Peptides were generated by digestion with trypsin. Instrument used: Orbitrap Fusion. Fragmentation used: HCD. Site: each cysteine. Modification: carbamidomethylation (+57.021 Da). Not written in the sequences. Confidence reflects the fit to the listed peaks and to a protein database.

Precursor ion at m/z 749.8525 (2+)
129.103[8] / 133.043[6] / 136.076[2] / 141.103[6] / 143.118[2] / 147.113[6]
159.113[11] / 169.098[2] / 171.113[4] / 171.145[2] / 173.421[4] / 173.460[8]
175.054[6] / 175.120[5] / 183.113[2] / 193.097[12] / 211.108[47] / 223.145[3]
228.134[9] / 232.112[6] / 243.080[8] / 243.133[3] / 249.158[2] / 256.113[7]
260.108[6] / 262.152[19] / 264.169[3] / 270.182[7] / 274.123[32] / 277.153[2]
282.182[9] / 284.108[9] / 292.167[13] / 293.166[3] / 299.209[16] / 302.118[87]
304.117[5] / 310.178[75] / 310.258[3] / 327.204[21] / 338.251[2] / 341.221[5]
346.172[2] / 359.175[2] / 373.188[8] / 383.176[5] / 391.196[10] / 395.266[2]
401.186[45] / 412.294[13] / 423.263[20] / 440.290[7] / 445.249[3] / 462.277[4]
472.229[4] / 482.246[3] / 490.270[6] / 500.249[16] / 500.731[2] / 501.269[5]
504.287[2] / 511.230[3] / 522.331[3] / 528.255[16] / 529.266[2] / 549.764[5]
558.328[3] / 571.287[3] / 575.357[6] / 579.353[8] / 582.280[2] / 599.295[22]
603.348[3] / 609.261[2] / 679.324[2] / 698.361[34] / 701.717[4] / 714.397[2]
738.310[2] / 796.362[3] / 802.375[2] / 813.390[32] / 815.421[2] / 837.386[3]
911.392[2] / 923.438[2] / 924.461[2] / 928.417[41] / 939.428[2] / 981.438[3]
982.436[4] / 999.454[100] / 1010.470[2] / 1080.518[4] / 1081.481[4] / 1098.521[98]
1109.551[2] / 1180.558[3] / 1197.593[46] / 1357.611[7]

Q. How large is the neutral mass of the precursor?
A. A neutral mass of 1497.690 Da follows from (m/z − 1.00728) × 2.

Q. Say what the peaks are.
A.
133.04 C(cam) immonium
143.12 internal-VA-CO
171.11 internal-VA
175.12 y1
232.11 internal-CV-CO
260.11 internal-CV
262.15 y2
270.18 internal-VVA
274.12 a2
284.11 b2-H2O
302.12 b2
359.18 internal-CVV
373.19 y3-H2O
383.18 b3-H2O
391.20 y3
401.19 b3
482.25 b4-H2O
511.23 y4-NH3
528.26 y4
549.76 y10++
599.30 y5
698.36 y6
796.36 y7-NH3
813.39 y7
911.39 y8-NH3
928.42 y8
981.44 y9-H2O
982.44 y9-NH3
999.45 y9
1080.52 y10-H2O
1098.52 y10
1180.56 y11-NH3
1197.59 y11
1357.61 y12

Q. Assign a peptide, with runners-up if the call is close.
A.
1. (ac)-VCVVADDVAHESR, 85%
2. something else, 15%

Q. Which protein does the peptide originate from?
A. 2-hydroxyglutaryl-CoA dehydratase D-component (hgdB, D5RC19), residues 256 to 268.